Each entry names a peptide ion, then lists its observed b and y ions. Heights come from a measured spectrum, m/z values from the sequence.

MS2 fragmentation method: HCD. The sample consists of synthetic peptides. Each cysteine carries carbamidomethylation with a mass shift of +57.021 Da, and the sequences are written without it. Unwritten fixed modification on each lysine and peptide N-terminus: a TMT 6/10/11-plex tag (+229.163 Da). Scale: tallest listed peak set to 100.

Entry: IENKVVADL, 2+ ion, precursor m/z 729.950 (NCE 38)
132.102 2 y1
247.129 5 y2
318.166 1 y3
343.254 31 b1
472.297 73 b2
521.837 86 b5++
571.371 80 b6++
586.340 8 b3
606.889 35 b7++
664.403 100 b8++
873.561 3 y6
943.598 2 b4
987.604 9 y7
1042.666 2 b5
1116.646 8 y8

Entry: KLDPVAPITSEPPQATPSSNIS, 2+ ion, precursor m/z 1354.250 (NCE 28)
587.428 6 b1
604.294 63 y6
700.512 5 b2
705.341 20 y7
776.378 3 y8
805.482 7 b11++
815.539 82 b3
854.008 4 b12++
966.564 7 b14++
1001.490 8 y10
1002.083 12 b15++
1011.660 19 b5
1052.606 21 b16++
1082.697 34 b6
1098.543 100 y11
1144.649 2 b18++
1227.585 3 y12
1245.186 5 b20++
1292.834 13 b8
1301.728 8 b21++
1314.617 3 y13
1393.882 6 b9
1480.914 5 b10
1609.957 43 b11
1625.802 5 y16

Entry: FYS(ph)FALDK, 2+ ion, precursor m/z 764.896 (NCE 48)
376.276 81 y1
377.239 100 b1
491.303 21 y2
540.302 22 b2
604.387 11 y3
675.424 8 y4
822.492 3 y5

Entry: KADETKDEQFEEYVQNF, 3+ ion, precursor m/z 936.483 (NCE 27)
166.086 22 y1
280.129 31 y2
294.218 4 b1++
387.250 20 b3++
408.188 31 y3
451.771 4 b4++
507.256 8 y4
587.428 8 b1
680.924 7 b6++
738.437 39 b7++
773.492 5 b3
802.959 22 b8++
866.988 19 b9++
902.535 5 b4
940.522 26 b10++
1005.043 26 b11++
1069.565 50 b12++
1151.096 82 b13++
1200.630 100 b14++
1264.660 41 b15++

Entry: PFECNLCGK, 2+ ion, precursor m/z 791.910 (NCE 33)
327.223 7 b1
376.276 51 y1
433.297 82 y2
474.291 57 b2
593.328 100 y3
603.334 97 b3
706.412 43 y4
763.365 29 b4
820.455 46 y5
877.408 48 b5
980.485 66 y6
990.492 41 b6
1109.528 34 y7
1150.522 23 b7
1207.544 9 b8
1256.596 18 y8

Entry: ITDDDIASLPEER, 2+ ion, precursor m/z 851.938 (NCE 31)
175.119 18 y1
304.162 29 y2
343.254 64 b1
444.302 16 b2
530.257 16 y4
559.329 66 b3
643.341 5 y5
674.356 53 b4
730.373 14 y6
789.383 100 b5
801.410 21 y7
902.467 24 b6
914.494 81 y8
973.504 34 b7
1029.521 44 y9
1060.536 7 b8
1144.548 31 y10
1173.620 10 b9
1259.575 8 y11
1360.623 30 y12
1399.715 4 b11
1528.758 4 b12

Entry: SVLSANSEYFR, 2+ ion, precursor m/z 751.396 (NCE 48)
175.119 85 y1
317.202 100 b1
322.187 14 y2
416.271 65 b2
485.251 22 y3
529.355 49 b3
614.293 6 y4
616.387 60 b4
687.424 30 b5
701.325 6 y5
801.467 21 b6
886.405 6 y7
888.499 13 b7
973.437 7 y8
1017.541 8 b8
1086.521 5 y9

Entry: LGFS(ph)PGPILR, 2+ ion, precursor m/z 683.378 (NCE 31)
175.119 24 y1
288.203 4 y2
343.254 16 b1
400.276 9 b2
401.287 2 y3
498.340 8 y4
547.344 8 b3
555.361 2 y5
652.414 100 y6
714.343 2 b4
868.417 3 b6
1023.502 1 y9
1078.554 1 b8
1191.638 1 b9

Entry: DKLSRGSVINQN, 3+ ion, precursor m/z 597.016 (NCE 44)
133.061 100 y1
261.119 10 y2
345.197 91 b1
351.731 26 b2++
375.162 2 y3
408.273 34 b3++
451.789 26 b4++
529.840 21 b5++
558.351 21 b6++
601.867 74 b7++
651.401 55 b8++
702.455 5 b2
707.943 14 b9++
764.964 26 b10++
902.571 3 b4
1115.694 3 b6
1301.794 3 b8

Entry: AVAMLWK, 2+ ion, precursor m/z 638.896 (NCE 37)
301.207 87 b1
376.276 100 y1
400.276 63 b2
471.313 68 b3
562.355 67 y2
602.353 74 b4
675.439 34 y3
715.437 56 b5
806.480 24 y4
877.517 34 y5
976.585 19 y6

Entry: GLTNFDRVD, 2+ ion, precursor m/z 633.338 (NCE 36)
233.113 8 y2
287.192 9 b1
389.214 51 y3
400.276 17 b2
501.323 14 b3
504.241 2 y4
517.285 100 b7++
566.819 19 b8++
615.366 33 b4
651.310 4 y5
762.435 9 b5
765.353 4 y6
866.400 8 y7
877.462 36 b6
979.484 4 y8